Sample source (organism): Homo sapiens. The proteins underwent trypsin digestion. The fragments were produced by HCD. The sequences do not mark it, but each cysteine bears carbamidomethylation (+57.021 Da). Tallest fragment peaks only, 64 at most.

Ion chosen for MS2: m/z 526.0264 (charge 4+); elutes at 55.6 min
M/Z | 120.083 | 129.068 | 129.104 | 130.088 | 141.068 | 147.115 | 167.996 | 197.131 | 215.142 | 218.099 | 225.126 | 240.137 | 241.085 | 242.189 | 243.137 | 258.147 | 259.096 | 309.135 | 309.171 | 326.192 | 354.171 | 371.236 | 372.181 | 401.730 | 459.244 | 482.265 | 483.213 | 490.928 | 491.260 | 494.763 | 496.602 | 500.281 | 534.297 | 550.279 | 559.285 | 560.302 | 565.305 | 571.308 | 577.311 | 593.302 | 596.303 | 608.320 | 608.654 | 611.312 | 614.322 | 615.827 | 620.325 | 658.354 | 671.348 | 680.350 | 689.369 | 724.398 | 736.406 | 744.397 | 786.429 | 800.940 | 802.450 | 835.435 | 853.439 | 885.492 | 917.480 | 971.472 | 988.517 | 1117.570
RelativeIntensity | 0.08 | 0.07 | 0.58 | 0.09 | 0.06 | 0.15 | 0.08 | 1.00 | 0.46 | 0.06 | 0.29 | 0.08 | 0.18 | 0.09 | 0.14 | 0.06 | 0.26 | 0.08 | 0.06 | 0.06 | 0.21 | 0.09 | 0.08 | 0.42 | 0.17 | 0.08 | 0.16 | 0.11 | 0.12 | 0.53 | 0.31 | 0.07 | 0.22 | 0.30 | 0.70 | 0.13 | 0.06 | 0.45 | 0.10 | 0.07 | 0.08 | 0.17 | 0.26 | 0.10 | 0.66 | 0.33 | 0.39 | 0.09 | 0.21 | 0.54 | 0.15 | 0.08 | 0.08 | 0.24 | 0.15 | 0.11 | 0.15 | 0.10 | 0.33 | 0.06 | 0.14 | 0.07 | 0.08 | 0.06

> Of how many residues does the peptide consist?
17 amino acid residues.

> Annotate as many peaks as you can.
147.12	y1
689.37	y5
802.45	y6
401.73	y6(2+)
917.48	y7
459.24	y7(2+)
988.52	y8
494.76	y8(2+)
1117.57	y9
559.29	y9(2+)
615.83	y10(2+)
680.35	y11(2+)
744.40	y12(2+)
496.60	y12(3+)
800.94	y13(2+)
534.30	y13(3+)
577.31	y14(3+)
620.33	y15(3+)
243.14	b2
372.18	b3
129.10	y1-H2O
130.09	y1-NH3
258.15	y2-H2O
550.28	y9-H2O(2+)
225.13	b2-H2O
354.17	b3-H2O
483.21	b4-H2O
596.30	b5-H2O
724.40	b6-H2O
853.44	b7-H2O
215.14	a2
241.09	int(EE-H2O)
242.19	int(LK)
259.10	int(EE)
371.24	int(ELK)
500.28	int(EELK)

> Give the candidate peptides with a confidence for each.
ELEELKEIEADLERQEK, confident, 99%

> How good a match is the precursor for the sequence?
The computed m/z is 526.0219; the error is therefore +8.5 ppm.

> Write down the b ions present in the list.
b2 and b3.